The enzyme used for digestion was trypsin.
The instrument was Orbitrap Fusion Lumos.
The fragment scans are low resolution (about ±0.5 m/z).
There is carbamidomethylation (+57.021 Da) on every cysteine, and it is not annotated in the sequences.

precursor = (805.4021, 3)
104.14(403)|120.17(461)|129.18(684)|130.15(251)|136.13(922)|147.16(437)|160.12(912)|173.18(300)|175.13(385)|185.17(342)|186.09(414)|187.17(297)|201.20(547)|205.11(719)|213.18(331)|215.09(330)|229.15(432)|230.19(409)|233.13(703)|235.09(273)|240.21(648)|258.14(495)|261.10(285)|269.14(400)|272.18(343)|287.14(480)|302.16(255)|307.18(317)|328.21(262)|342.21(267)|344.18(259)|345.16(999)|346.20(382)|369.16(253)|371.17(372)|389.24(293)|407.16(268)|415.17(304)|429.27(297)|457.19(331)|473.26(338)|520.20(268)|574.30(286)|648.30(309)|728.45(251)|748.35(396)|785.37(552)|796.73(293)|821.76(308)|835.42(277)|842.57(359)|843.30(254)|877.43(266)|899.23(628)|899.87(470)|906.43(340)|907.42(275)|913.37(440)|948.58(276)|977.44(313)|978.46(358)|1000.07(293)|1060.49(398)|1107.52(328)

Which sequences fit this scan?
MTGQTVLDIDAYEAANFTKPTK 99%

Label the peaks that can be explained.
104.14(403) Imm-M|120.17(461) Imm-F|129.18(684) y1-H2O|130.15(251) unknown|136.13(922) Imm-Y|147.16(437) y1|160.12(912) unknown|173.18(300) unknown|175.13(385) unknown|185.17(342) unknown|186.09(414) unknown|187.17(297) unknown|201.20(547) unknown|205.11(719) a2|213.18(331) unknown|215.09(330) unknown|229.15(432) unknown|230.19(409) unknown|233.13(703) b2|235.09(273) unknown|240.21(648) unknown|258.14(495) unknown|261.10(285) unknown|269.14(400) unknown|272.18(343) unknown|287.14(480) unknown|302.16(255) unknown|307.18(317) unknown|328.21(262) y3-NH3|342.21(267) unknown|344.18(259) unknown|345.16(999) y3|346.20(382) unknown|369.16(253) unknown|371.17(372) unknown|389.24(293) unknown|407.16(268) unknown|415.17(304) unknown|429.27(297) unknown|457.19(331) unknown|473.26(338) y4|520.20(268) unknown|574.30(286) y5|648.30(309) unknown|728.45(251) y13^2 or y20^3|748.35(396) unknown|785.37(552) y14^2|796.73(293) unknown|821.76(308) unknown|835.42(277) y7|842.57(359) y15^2|843.30(254) unknown|877.43(266) unknown|899.23(628) y16^2|899.87(470) unknown|906.43(340) y8|907.42(275) unknown|913.37(440) unknown|948.58(276) y17^2|977.44(313) y9|978.46(358) unknown|1000.07(293) unknown|1060.49(398) unknown|1107.52(328) unknown

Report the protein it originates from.
Uncharacterized protein (SPN3US_0065, G5DEF8), residues 9 to 30.